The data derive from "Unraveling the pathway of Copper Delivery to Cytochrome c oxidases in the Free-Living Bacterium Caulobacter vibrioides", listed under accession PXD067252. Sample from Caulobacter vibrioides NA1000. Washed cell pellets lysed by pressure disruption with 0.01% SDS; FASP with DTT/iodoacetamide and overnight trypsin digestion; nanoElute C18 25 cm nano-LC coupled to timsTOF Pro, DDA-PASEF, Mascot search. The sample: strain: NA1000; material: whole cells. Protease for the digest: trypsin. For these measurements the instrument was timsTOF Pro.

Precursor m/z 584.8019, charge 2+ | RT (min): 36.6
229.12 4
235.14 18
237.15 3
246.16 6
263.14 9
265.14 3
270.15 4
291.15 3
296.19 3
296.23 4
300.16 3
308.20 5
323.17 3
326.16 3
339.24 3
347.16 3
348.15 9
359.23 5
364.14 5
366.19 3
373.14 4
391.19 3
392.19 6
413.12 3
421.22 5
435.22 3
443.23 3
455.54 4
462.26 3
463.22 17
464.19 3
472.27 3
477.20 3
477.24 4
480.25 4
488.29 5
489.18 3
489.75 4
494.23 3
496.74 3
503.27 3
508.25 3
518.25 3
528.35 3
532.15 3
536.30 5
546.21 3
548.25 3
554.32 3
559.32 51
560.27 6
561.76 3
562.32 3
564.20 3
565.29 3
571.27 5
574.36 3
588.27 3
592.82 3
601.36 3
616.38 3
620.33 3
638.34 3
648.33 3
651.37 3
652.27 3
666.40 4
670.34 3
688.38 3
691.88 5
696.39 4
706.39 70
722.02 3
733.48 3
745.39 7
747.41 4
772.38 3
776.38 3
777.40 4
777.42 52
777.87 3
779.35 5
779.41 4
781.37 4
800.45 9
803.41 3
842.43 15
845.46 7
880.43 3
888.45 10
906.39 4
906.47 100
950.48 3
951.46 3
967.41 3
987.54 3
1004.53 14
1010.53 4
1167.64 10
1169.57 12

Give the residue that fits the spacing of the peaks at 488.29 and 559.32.
Taking the difference yields 71.03, in agreement with alanine (A), residue mass 71.04.

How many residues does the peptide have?
10 amino acid residues.

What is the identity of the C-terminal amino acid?
Arginine (R).

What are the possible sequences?
YVEAFAELAR, 0.99

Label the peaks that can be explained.
| m/z | ion |
|---|---|
| 246.16 | y2 |
| 488.29 | y4 |
| 559.32 | y5 |
| 706.39 | y6 |
| 777.42 | y7 |
| 906.47 | y8 |
| 503.27 | y9 2+ |
| 263.14 | b2 |
| 392.19 | b3 |
| 463.22 | b4 |
| 688.38 | y6-H2O |
| 888.45 | y8-H2O |
| 987.54 | y9-H2O |
| 235.14 | a2 |
| 435.22 | a4 |
| 229.12 | int VE |
| 348.15 | int EAF |

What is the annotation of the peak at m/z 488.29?
Ion y4 is the peak at m/z 488.29: the last 4 residues (ELAR), charge 1+.

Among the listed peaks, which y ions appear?
y2, y4, y5, y6, y7, y8 and y9.

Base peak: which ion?
The ion observed at m/z 906.47 is y8. It represents the last 8 residues (EAFAELAR), charge 1+.

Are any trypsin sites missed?
Missed cleavages: none.